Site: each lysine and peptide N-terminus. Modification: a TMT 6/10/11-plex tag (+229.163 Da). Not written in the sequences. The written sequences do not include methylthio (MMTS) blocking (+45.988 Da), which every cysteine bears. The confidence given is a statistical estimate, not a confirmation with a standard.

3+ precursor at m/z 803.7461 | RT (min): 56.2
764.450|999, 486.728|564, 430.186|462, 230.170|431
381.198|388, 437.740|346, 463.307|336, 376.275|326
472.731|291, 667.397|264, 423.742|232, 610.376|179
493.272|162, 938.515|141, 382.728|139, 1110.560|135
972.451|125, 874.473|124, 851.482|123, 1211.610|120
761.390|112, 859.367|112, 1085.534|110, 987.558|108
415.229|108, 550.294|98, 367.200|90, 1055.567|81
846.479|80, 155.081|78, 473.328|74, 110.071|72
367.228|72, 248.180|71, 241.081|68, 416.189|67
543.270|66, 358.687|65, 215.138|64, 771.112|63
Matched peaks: 376.275 -> y1, 463.307 -> y2, 610.376 -> y3, 667.397 -> y4, 764.450 -> y5, 382.728 -> y5 2+, 851.482 -> y6, 938.515 -> y7, 1110.560 -> y9, 1211.610 -> y10, 367.228 -> b1, 859.367 -> b6, 430.186 -> b6 2+, 972.451 -> b7, 486.728 -> b7 2+, 1085.534 -> b8, 543.270 -> b8 2+, 493.272 -> b3-H3PO4, 550.294 -> b4-H3PO4, 761.390 -> b6-H3PO4, 381.198 -> b6-H3PO4 2+, 874.473 -> b7-H3PO4, 437.740 -> b7-H3PO4 2+, 987.558 -> b8-H3PO4, 155.081 -> internal GP, 215.138 -> internal LT, 110.071 -> imm(H), 230.170 -> tag ion
Putative IDs:
* HGS[Phospho]GPNIILTGDSSPGFSK: very high
Mods: phosphorylation on S3
Formula: C97[13C]8H168N25[15N]2O35P
Theoretical neutral mass: 2408.2143 Da
Mass error: +0.9 ppm
Explained intensity: 83%
Cleavages seen: 13 of 18
Protein: CREB-regulated transcription coactivator 2 (Crtc2, Q3U182)
Order not fixed by the main ion series: G2-N6, G11-D12

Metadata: Source species: Mus musculus. Protein cleavage by trypsin. Instrument used: Orbitrap Fusion Lumos.